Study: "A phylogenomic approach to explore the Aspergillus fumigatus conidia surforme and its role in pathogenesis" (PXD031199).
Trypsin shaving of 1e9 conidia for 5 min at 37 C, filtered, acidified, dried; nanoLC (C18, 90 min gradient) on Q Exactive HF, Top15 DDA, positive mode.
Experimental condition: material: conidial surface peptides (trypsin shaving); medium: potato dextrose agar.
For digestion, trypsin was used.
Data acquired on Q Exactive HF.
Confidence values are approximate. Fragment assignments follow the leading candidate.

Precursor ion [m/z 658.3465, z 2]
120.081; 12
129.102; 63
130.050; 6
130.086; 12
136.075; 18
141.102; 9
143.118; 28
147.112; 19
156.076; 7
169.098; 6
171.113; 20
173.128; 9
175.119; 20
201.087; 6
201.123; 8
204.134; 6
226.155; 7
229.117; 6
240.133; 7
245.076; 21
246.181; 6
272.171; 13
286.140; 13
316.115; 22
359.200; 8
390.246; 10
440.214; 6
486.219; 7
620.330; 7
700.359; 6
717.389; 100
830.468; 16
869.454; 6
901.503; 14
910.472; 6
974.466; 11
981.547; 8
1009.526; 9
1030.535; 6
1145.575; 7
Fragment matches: 717.389 -> y6, 143.118 -> a2, 316.115 -> int. DEA, 245.076 -> int. DE, 175.119 -> y1, 171.113 -> b2, 830.468 -> y7, 901.503 -> y8, 286.140 -> b3, 390.246 -> y3, 201.123 -> int. LD-CO, 359.200 -> y6++, 620.330 -> y5, 486.219 -> b5, 1145.575 -> y10, 229.117 -> int. LD, 201.087 -> int. EA, 700.359 -> y6-NH3
What it could be:
- GLDEALPTEKSR, firm
Mods: none
Formula: C55H94N16O21
Theoretical neutral mass: 1314.6779 Da
Error: +0.4 ppm
Share of listed intensity explained: 56%
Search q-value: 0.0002